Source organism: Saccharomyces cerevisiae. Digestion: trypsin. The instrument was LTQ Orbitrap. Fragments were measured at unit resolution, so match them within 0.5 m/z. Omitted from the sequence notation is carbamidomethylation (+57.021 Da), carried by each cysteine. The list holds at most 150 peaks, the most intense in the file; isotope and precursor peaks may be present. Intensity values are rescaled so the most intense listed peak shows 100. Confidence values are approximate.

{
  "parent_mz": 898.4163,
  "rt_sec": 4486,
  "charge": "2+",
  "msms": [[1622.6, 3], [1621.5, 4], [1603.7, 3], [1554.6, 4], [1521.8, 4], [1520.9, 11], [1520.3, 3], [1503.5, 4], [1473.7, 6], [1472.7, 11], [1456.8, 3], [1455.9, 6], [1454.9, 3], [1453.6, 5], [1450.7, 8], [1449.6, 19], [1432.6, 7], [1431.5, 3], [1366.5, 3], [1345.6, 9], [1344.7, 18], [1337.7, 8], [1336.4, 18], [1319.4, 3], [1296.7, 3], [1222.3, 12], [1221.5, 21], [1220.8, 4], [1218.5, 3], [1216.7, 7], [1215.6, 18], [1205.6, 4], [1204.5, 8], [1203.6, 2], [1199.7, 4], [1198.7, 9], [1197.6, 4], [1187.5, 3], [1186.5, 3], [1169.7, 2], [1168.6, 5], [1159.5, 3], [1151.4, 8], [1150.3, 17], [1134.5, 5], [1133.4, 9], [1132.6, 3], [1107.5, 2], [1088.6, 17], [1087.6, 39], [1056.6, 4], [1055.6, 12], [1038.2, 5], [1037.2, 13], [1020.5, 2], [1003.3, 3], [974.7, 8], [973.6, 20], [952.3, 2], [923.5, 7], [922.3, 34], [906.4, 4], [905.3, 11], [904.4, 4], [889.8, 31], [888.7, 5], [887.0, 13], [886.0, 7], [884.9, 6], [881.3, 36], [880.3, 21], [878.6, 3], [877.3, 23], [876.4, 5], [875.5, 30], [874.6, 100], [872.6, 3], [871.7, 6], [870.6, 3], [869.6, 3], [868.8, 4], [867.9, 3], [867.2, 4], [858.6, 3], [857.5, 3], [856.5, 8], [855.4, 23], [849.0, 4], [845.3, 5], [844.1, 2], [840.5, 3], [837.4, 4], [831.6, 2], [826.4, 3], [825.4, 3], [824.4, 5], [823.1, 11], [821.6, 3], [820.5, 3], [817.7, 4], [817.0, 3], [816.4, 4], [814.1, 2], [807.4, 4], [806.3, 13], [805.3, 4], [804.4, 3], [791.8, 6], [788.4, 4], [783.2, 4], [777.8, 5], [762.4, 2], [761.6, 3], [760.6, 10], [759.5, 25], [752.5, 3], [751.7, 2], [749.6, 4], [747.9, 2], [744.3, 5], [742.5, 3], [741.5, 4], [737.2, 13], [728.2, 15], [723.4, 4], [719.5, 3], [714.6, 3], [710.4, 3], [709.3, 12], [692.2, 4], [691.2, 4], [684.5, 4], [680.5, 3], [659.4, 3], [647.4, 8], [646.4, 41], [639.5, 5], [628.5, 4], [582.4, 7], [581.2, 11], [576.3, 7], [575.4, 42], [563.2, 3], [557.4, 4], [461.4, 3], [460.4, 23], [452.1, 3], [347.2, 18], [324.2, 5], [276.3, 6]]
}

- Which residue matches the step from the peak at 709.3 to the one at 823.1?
  Delta = 113.8; match: asparagine (N) (residue mass 114.0).

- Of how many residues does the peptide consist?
  The peptide has 15 residues.

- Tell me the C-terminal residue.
  R, arginine.

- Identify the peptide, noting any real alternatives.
    YCQEQNVDLADLATR (confidence 99%)

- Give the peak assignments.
  276.3,y(2)
324.2,b(2)
347.2,y(3)
452.1,b(3)
460.4,y(4)
461.4,y(4) isotope
563.2,b(4)-H2O
575.4,y(5)
576.3,y(5) isotope
581.2,b(4)
646.4,y(6)
647.4,y(6) isotope
691.2,b(5)-H2O
709.3,b(5)
710.4,b(5) isotope
737.2,y(13) 2+
759.5,y(7)
760.6,y(7) isotope
805.3,b(6)-H2O
806.3,b(6)-NH3
807.4,b(6)-NH3 isotope
823.1,b(6)
874.6,y(8)
875.5,y(8) isotope
889.8,p-H2O 2+
904.4,b(7)-H2O
905.3,b(7)-NH3
906.4,b(7)-NH3 isotope
922.3,b(7)
973.6,y(9)
974.7,y(9) isotope
1037.2,b(8)
1038.2,b(8) isotope
1087.6,y(10)
1088.6,y(10) isotope
1133.4,b(9)-NH3
1134.5,b(9)-NH3 isotope
1150.3,b(9)
1151.4,b(9) isotope
1197.6,y(11)-H2O
1198.7,y(11)-NH3
1199.7,y(11)-NH3 isotope
1203.6,b(10)-H2O
1204.5,b(10)-NH3
1205.6,b(10)-NH3 isotope
1215.6,y(11)
1216.7,y(11) isotope
1221.5,b(10)
1222.3,b(10) isotope
1319.4,b(11)-NH3
1336.4,b(11)
1344.7,y(12)
1345.6,y(12) isotope
1432.6,b(12)-NH3
1449.6,b(12)
1450.7,b(12) isotope
1472.7,y(13)
1473.7,y(13) isotope
1520.9,b(13)
1521.8,b(13) isotope
1603.7,b(14)-H2O

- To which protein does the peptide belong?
  D-arabinose 1-dehydrogenase (ARA2, Q04212), residues 248 to 262.